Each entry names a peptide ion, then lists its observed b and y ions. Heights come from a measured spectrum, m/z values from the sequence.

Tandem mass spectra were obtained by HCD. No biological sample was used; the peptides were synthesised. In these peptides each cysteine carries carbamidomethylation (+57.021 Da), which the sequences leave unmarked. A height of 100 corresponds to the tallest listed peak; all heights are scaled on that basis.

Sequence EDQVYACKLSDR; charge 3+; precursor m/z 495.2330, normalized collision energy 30
175.119 14 y1
245.077 2 b2
290.146 2 y2
309.682 4 y5 2+
373.135 4 b3
377.178 20 y3
389.697 30 y6 2+
425.216 48 y7 2+
490.262 28 y4
506.748 100 y8 2+
556.282 31 y9 2+
618.357 19 y5
620.311 5 y10 2+
677.825 6 y11 2+
778.388 17 y6
849.425 16 y7
1012.488 7 y8

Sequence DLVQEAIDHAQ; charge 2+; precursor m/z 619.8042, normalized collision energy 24
147.076 12 y1
218.114 7 y2
229.118 100 b2
327.664 1 y6 2+
328.187 60 b3
355.172 10 y3
456.215 36 y8 2+
470.199 32 y4
505.749 69 y9 2+
511.251 2 b9 2+
546.770 1 b10 2+
562.291 2 y10 2+
583.283 31 y5
585.288 16 b5
654.321 48 y6
656.325 14 b6
769.409 5 b7
783.363 55 y7
911.422 65 y8
1010.490 17 y9
1021.495 3 b9
1092.532 6 b10

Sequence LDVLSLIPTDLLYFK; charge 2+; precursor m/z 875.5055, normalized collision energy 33
147.113 4 y1
229.118 17 b2
294.181 8 y2
328.187 46 b3
441.271 5 b4
457.245 18 y3
528.303 13 b5
570.329 9 y4
641.387 12 b6
683.413 11 y5
754.471 3 b7
798.440 5 y6
996.540 100 y8
1109.624 32 y9
1222.708 13 y10
1309.740 24 y11
1422.824 7 y12

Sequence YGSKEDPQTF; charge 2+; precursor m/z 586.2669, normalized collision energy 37
166.086 86 y1
221.092 29 b2
267.134 70 y2
308.124 7 b3
340.648 8 b6 2+
389.174 13 b7 2+
395.193 1 y3
436.219 8 b4
453.204 4 b8 2+
476.225 2 y8 2+
492.245 11 y4
503.727 2 b9 2+
565.262 21 b5
680.289 100 b6
736.315 3 y6
777.341 10 b7
905.400 21 b8
951.442 2 y8
1006.448 2 b9
1008.463 3 y9

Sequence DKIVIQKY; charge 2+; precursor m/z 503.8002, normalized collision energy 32
182.081 41 y1
244.129 97 b2
310.176 100 y2
357.213 73 b3
413.263 2 b7 2+
438.235 33 y3
446.287 14 y7 2+
456.282 44 b4
551.319 46 y4
569.366 23 b5
650.387 78 y5
697.424 11 b6
763.471 55 y6
825.519 3 b7

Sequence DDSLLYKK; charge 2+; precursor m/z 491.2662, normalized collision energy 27
147.113 31 y1
231.061 76 b2
275.208 28 y2
318.093 52 b3
332.723 4 y5 2+
376.239 93 y6 2+
431.177 27 b4
433.753 81 y7 2+
438.271 61 y3
544.261 18 b5
551.355 100 y4
664.439 44 y5
707.325 5 b6
751.471 91 y6
835.420 2 b7
866.498 7 y7

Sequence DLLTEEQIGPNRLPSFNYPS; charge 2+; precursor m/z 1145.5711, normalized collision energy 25
203.103 100 y2
229.118 11 b2
342.202 14 b3
366.166 30 y3
443.250 9 b4
701.335 16 b6
811.362 66 y7
829.394 37 b7
924.446 20 y8
942.478 37 b8
962.992 16 b17 2+
999.499 8 b9
1044.523 68 b18 2+
1080.547 8 y9
1093.050 8 b19 2+
1291.643 25 y11
1348.664 50 y12
1366.696 11 b12
1479.780 28 b13

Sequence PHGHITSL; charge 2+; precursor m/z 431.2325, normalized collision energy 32
110.071 15 imm H
132.102 33 y1
215.103 7 b4 2+
219.134 66 y2
235.119 38 b2
271.645 15 b5 2+
292.140 10 b3
320.182 7 y3
322.169 27 b6 2+
365.685 11 b7 2+
382.706 6 y7 2+
429.199 100 b4
542.283 24 b5
570.325 3 y5
627.346 5 y6
643.331 6 b6
730.363 3 b7
764.405 11 y7

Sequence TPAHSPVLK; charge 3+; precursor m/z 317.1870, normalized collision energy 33
147.113 100 y1
199.108 4 b2
204.106 5 b4 2+
228.663 28 y4 2+
260.197 84 y2
270.145 2 b3
340.708 27 y6 2+
359.265 19 y3
376.227 11 y7 2+
407.204 5 b4
424.753 4 y8 2+
456.318 60 y4
494.236 5 b5
543.350 36 y5
680.409 12 y6
751.446 10 y7